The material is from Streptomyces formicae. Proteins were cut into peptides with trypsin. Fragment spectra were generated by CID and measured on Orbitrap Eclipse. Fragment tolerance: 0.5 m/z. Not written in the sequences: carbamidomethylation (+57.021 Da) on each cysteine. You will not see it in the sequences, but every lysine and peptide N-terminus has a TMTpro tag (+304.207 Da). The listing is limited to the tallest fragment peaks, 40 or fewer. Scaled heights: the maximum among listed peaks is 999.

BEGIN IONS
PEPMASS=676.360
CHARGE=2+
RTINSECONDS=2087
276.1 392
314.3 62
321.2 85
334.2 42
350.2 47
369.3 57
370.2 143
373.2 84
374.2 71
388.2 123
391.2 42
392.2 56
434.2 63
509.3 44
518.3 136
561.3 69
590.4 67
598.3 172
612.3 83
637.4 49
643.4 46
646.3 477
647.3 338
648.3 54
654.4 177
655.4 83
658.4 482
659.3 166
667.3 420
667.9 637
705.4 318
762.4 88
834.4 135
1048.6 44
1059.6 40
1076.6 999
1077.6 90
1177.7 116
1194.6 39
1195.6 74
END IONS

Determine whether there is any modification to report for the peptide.
None.

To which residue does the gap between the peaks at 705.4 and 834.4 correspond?
The separation is 129.0, consistent with glutamate (E) at residue mass 129.0.

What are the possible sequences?
ERDELETR, 99%

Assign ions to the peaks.
- 1076.6: b6
- 667.3: prec-H2O(2+)
- 276.1: y2
- 705.4: b3
- 518.3: y4
- 834.4: b4
- 388.2: y3-NH3
- 1177.7: b7
- 1077.6: b6 M+1
- 762.4: y6
- 590.4: b2
- 434.2: b1
- 1048.6: a6
- 1059.6: b6-NH3